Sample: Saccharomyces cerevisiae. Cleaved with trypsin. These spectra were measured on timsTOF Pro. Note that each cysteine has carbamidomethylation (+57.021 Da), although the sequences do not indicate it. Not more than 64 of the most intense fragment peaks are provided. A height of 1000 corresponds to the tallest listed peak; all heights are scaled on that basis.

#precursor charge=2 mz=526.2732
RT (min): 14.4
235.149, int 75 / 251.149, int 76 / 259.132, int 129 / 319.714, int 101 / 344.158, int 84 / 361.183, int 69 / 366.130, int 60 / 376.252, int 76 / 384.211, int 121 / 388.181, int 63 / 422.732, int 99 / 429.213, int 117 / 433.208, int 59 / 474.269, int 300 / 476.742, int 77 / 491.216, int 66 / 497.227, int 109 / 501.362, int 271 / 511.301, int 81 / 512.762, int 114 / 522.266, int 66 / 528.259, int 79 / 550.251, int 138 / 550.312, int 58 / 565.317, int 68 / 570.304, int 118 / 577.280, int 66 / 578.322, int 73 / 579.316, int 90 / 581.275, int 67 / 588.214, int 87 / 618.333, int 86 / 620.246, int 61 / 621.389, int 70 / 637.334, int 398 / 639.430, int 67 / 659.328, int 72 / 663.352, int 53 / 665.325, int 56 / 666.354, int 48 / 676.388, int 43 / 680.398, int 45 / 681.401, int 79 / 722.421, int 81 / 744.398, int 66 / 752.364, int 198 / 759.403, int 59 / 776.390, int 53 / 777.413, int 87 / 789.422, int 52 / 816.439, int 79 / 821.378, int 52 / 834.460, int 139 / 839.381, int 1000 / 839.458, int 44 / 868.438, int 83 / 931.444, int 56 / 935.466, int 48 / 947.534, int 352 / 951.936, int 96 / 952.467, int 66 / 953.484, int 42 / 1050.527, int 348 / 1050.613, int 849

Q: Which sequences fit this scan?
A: VLSDYLADR
Confidence: very high, 99%

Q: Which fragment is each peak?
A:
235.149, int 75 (?) / 251.149, int 76 (?) / 259.132, int 129 (?) / 319.714, int 101 (?) / 344.158, int 84 (y3-NH3) / 361.183, int 69 (y3) / 366.130, int 60 (internal-SDY) / 376.252, int 76 (?) / 384.211, int 121 (?) / 388.181, int 63 (?) / 422.732, int 99 (?) / 429.213, int 117 (?) / 433.208, int 59 (?) / 474.269, int 300 (y4) / 476.742, int 77 (y8++) / 491.216, int 66 (?) / 497.227, int 109 (?) / 501.362, int 271 (?) / 511.301, int 81 (?) / 512.762, int 114 (?) / 522.266, int 66 (?) / 528.259, int 79 (?) / 550.251, int 138 (?) / 550.312, int 58 (?) / 565.317, int 68 (?) / 570.304, int 118 (?) / 577.280, int 66 (?) / 578.322, int 73 (?) / 579.316, int 90 (?) / 581.275, int 67 (?) / 588.214, int 87 (?) / 618.333, int 86 (?) / 620.246, int 61 (?) / 621.389, int 70 (?) / 637.334, int 398 (y5) / 639.430, int 67 (?) / 659.328, int 72 (?) / 663.352, int 53 (?) / 665.325, int 56 (?) / 666.354, int 48 (?) / 676.388, int 43 (?) / 680.398, int 45 (?) / 681.401, int 79 (?) / 722.421, int 81 (?) / 744.398, int 66 (b7-H2O) / 752.364, int 198 (y6) / 759.403, int 59 (?) / 776.390, int 53 (?) / 777.413, int 87 (?) / 789.422, int 52 (?) / 816.439, int 79 (?) / 821.378, int 52 (y7-H2O) / 834.460, int 139 (?) / 839.381, int 1000 (y7) / 839.458, int 44 (?) / 868.438, int 83 (?) / 931.444, int 56 (?) / 935.466, int 48 (y8-NH3) / 947.534, int 352 (?) / 951.936, int 96 (?) / 952.467, int 66 (y8) / 953.484, int 42 (?) / 1050.527, int 348 (?) / 1050.613, int 849 (?)

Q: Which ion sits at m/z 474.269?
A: The ion y4 gives the peak at m/z 474.269; it corresponds to the last 4 residues (LADR), charge 1+.

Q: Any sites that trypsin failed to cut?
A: None were missed.

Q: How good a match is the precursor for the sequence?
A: theoretical_mz=526.2746; error=-2.6 ppm.

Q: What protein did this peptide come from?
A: Transcription factor CSR2 (CSR2, Q12734), residues 181 to 189.